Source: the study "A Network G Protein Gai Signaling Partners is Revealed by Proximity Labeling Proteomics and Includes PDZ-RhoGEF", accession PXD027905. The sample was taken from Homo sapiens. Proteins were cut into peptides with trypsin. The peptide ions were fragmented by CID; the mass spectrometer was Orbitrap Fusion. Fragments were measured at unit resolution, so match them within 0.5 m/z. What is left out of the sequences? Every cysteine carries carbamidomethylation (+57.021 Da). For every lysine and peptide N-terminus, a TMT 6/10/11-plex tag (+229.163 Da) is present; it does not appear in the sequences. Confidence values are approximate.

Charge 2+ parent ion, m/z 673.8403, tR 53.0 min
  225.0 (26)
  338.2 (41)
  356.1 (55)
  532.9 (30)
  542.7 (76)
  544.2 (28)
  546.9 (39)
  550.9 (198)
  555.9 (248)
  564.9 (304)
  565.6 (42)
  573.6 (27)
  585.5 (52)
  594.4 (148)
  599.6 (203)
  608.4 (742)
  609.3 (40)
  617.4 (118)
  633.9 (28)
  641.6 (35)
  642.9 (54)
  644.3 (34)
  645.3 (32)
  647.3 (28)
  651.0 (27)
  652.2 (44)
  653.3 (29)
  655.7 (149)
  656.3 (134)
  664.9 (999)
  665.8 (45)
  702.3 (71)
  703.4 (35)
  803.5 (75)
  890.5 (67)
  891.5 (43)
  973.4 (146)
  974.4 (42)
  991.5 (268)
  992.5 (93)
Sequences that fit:
  QQSETSTHSI, 99%
Modifications: only the fixed ones
Chemical formula: C52[13C]4H92N15[15N]O22
Calculated mass: 1345.6677 Da
Precursor mass error: -1.2 ppm
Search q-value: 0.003
Species: Homo sapiens
Measured neutral mass: 1345.666 Da
Order not fixed by the main ion series: Q1-E4
Identified fragments:
338.2	y3-H2O
356.1	y3
544.2	y5
555.9	b8-H2O^2+
564.9	b8^2+
608.4	b9^2+
664.9	precursor-H2O^2+
702.3	b4
703.4	b4 isotope
803.5	b5
890.5	b6
891.5	b6 isotope
973.4	b7-H2O
991.5	b7
992.5	b7 isotope